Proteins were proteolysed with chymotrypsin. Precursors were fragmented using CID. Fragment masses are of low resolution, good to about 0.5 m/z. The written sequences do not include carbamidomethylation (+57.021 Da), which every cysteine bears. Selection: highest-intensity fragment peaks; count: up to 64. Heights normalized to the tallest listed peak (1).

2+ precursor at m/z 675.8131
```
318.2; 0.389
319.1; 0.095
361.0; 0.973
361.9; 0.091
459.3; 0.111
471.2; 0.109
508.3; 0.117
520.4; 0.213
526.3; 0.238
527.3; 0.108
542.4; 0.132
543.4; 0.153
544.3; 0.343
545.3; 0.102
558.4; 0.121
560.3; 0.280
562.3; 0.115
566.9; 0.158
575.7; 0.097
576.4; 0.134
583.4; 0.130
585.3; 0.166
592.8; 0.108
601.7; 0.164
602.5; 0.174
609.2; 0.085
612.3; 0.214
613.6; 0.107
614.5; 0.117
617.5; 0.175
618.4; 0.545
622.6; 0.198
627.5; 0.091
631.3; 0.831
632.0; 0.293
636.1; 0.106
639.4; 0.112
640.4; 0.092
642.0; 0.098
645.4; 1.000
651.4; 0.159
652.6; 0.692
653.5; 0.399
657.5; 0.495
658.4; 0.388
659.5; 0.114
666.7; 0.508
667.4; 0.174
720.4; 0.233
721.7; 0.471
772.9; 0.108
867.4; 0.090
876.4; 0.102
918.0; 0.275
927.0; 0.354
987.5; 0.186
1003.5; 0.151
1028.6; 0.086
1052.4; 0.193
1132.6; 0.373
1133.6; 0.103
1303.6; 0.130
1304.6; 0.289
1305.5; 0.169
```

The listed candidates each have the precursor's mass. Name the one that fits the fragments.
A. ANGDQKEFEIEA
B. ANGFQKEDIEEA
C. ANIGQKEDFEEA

The answer is C. Ion matches (b and y): 6 for A, 7 for B and 10 for C.

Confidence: 0.99
What each peak is: 867.4 -> y7; 1052.4 -> y9; 583.4 -> y10^2; 612.3 -> b6; 1003.5 -> b9; 1132.6 -> b10; 631.3 -> b11^2 or y11-H2O^2; 666.7 -> precursor-H2O^2; 1133.6 -> b10 13C